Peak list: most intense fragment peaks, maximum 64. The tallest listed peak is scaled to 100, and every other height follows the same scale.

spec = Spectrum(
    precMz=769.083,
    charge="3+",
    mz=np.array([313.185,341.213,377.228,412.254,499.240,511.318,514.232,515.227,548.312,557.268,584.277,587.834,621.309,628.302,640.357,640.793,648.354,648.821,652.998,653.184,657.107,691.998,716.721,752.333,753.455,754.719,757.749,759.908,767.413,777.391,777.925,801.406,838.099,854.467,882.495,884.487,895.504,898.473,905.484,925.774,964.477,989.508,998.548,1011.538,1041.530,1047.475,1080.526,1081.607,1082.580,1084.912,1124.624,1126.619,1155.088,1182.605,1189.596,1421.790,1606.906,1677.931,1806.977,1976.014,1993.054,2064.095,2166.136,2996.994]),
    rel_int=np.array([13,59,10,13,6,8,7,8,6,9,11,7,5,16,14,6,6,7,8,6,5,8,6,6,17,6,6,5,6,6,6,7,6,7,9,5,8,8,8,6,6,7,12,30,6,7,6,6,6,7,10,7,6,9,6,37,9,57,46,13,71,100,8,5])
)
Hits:
1. AAVAWEAGKPLSIEEIEVAPPK	0.99
Mods: none
Elemental formula: C106H169N25O32
Calculated monoisotopic mass: 2304.2365 Da
Matched intensity: 64%
Protein's organism: Mus musculus
Order taken from the database: A1-V3, G8-K9, P10-S12, P20-K22
Labelled peaks:
- y3, 341.21
- y4, 412.25
- y5, 511.32
- y6, 640.36
- y7, 753.46
- y7++, 377.23
- y8, 882.50
- y9, 1011.54
- y10, 1124.62
- y13, 1421.79
- y15, 1606.91
- y16, 1677.93
- y17, 1806.98
- y18, 1993.05
- y19, 2064.10
- b4, 313.19
- b6, 628.30
- y18-NH3, 1976.01
- b10-NH3, 964.48

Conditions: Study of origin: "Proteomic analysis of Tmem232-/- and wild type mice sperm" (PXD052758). The sample analysed here came from Mus musculus. Recorded for this sample: material: sperm from caudal epididymis; time: 8 weeks old; multiplexed genotypes: Tmem232 knockout and wild type. Protease for the digest: trypsin. Acquired on timsTOF Pro. The peak lists were processed by MaxQuant, which moves fragments of known charge to their 1+ m/z.